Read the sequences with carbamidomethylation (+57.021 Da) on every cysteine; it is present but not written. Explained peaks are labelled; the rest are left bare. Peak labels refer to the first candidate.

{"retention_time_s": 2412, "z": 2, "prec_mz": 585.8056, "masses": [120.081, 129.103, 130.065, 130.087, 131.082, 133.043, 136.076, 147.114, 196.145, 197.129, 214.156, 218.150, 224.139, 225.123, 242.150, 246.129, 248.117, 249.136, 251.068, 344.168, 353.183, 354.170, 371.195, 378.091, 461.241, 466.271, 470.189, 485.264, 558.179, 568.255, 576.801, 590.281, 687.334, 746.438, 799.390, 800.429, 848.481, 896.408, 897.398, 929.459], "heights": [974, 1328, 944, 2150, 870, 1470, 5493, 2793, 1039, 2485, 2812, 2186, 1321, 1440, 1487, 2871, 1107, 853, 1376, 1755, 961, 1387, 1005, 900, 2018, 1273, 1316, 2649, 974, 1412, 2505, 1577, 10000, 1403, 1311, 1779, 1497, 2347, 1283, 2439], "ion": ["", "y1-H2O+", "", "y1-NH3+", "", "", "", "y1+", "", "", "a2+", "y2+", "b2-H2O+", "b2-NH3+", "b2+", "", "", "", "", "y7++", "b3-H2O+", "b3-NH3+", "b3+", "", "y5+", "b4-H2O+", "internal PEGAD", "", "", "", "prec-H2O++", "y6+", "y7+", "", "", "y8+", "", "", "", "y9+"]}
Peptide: QLELPEGADAK
P(correct): 99%
Molecular formula: C50H83N13O19
Theoretical neutral mass: 1169.5928 Da
Mass error: +3.3 ppm
Backbone bonds with an ion: 7 of 10
Protein: DNA, SC103 (AO090103000283, Q2TYE3)
Residues: 418-428
Taxon: Aspergillus oryzae
Measured neutral mass: 1169.597 Da

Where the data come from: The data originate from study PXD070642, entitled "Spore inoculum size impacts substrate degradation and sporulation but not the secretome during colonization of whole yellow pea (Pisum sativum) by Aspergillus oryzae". Species in the dataset: Lathyrus oleraceus and Aspergillus oryzae RIB40. Protease used: trypsin. For these measurements the instrument was Orbitrap Exploris 480.